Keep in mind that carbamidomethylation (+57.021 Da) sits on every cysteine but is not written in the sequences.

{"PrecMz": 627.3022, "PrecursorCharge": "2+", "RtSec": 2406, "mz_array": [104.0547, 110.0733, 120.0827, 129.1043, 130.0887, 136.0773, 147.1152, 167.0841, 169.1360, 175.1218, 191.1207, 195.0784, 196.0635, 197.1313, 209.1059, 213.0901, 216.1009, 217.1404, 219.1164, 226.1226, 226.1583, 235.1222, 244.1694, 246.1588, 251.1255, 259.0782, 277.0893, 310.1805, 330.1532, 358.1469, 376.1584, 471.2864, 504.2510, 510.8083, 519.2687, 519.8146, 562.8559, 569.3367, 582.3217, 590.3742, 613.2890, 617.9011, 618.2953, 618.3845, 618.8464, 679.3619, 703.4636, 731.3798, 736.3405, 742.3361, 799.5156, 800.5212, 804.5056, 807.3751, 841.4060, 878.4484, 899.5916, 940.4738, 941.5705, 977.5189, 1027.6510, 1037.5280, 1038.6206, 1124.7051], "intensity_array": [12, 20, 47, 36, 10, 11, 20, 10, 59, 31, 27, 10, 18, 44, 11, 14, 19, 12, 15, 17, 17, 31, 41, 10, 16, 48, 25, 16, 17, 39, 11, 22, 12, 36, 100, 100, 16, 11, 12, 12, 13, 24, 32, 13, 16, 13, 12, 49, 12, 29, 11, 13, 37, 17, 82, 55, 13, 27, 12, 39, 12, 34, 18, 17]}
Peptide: EM(ox)VFLNEEAR [99%]
PTMs: oxidation on M2 | Elemental formula: C53H84N14O19S | Theoretical neutral mass: 1252.5758 Da | Error: +11.2 ppm | Share of listed intensity explained: 26% | Cleavages seen: 7 of 9 | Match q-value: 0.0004 | Observed mass: 1252.590 Da
Ions assigned: imm. M at 104.0547 | imm. F at 120.0827 | y(1) at 175.1218 | b(2)-CH4SO at 213.0901 | y(2) at 246.1588 | b(2)-H2O at 259.0782 | b(2) at 277.0893 | b(3)-H2O at 358.1469 | b(3) at 376.1584 | y(4) at 504.2510 | y(5) at 618.2953 | y(6) at 731.3798 | y(7) at 878.4484 | y(8) at 977.5189

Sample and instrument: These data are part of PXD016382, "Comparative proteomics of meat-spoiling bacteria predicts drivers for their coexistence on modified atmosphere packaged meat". Sample details: material: bacterial cells; medium: meat simulation medium; time: exponential growth phase. Protease for the digest: trypsin. Fragment spectra were generated by HCD and measured on Q Exactive HF-X.